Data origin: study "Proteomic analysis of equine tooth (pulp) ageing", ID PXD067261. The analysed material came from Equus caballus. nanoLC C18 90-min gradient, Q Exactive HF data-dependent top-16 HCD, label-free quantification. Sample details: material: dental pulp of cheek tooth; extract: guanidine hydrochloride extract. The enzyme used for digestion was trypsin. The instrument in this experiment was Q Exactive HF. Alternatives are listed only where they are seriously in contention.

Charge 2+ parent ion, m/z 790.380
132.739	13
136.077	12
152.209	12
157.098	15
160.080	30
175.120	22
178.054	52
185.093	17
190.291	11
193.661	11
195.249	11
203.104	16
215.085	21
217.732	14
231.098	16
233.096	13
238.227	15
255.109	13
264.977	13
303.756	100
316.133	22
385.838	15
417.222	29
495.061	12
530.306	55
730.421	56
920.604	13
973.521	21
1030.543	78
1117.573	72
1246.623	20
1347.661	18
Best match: MTTESGGWTVIQNR [almost certain]
PTMs: none | Molecular formula: C66H106N20O23S | Monoisotopic mass: 1578.7460 Da | Backbone bonds with an ion: 9 of 13 | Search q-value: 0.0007 | Protein's organism: Equus caballus
Marked peaks:
132.739	13 [?]
136.077	12 [?]
152.209	12 [?]
157.098	15 [?]
160.080	30 [?]
175.120	22 [y1]
178.054	52 [?]
185.093	17 [int. TT-18]
190.291	11 [?]
193.661	11 [?]
195.249	11 [?]
203.104	16 [int. TT]
215.085	21 [b2-18]
217.732	14 [?]
231.098	16 [int. TE]
233.096	13 [b2]
238.227	15 [?]
255.109	13 [?]
264.977	13 [?]
303.756	100 [?]
316.133	22 [b3-18]
385.838	15 [?]
417.222	29 [y3]
495.061	12 [?]
530.306	55 [y4]
730.421	56 [y6]
920.604	13 [?]
973.521	21 [y8]
1030.543	78 [y9]
1117.573	72 [y10]
1246.623	20 [y11]
1347.661	18 [y12]